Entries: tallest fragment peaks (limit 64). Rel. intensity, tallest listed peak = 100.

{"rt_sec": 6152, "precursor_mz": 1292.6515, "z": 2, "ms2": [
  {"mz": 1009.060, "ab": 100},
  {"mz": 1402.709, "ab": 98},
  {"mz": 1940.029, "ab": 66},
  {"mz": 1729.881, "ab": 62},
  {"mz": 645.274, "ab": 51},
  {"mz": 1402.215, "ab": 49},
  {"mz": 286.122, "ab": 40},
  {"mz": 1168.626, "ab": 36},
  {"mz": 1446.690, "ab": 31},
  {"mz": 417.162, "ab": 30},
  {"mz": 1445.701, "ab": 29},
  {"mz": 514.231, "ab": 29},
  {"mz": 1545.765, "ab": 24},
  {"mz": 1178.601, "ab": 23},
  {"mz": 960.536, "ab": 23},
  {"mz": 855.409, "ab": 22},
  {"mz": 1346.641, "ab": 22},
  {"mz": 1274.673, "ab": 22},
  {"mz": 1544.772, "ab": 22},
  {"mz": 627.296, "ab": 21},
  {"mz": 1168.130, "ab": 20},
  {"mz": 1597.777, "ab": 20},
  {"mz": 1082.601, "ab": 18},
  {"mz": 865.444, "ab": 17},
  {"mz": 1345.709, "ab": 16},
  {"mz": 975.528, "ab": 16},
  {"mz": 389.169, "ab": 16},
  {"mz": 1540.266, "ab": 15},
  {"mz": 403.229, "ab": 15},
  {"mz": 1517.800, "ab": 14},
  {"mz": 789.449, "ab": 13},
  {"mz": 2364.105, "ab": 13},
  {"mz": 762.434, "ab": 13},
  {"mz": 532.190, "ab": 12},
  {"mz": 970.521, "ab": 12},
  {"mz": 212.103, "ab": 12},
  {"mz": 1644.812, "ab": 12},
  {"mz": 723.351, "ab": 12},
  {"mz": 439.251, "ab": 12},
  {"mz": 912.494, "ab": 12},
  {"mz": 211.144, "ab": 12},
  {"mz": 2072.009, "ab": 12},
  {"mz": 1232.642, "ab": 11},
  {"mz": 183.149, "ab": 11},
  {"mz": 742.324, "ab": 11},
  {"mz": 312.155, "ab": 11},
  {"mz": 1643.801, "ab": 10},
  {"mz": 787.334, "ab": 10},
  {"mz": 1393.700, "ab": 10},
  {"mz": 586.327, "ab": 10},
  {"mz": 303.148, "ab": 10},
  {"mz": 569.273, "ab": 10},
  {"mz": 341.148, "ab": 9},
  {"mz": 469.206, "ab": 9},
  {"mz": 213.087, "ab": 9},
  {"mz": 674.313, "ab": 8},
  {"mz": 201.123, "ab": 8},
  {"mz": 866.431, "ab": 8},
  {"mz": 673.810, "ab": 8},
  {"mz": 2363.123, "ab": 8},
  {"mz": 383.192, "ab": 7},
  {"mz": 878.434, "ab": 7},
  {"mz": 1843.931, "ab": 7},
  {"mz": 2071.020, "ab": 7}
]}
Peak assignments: a2 at 201.123, int PGM at 286.122, b4 at 383.192, y4 at 403.229, int PGMM at 417.162, b5 at 514.231, int PGMMPL at 627.296, b6 at 645.274, b7 at 742.324, y8 at 789.449, b8 at 855.409, y17++ at 865.444, y19++ at 970.521, y9 at 975.528, y23++ at 1178.601, y12 at 1274.673, y13 at 1345.709, y15 at 1517.800, y17 at 1729.881, y19 at 1940.029
Interpretation: LDPGMMPLPDTAAGLEWSSLVNAAK (0.90)
Chemical formula: C114H182N28O36S2 | Mass error: +6.6 ppm | Matched intensity: 38% | Bonds covered: 12 of 24 | Protein: Signal-induced proliferation-associated 1-like protein 3 (Sipa1l3, G3X9J0) | Order taken from the database: L1-D2, P3-G4, P9-D10, T11-A12, G14-E16, S18-V21, N22-K25

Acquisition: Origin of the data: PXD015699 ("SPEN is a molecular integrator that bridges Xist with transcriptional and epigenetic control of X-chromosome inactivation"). Derived from Mus musculus. The digesting enzyme was trypsin. Spectra were recorded on Q Exactive HF-X using HCD fragmentation.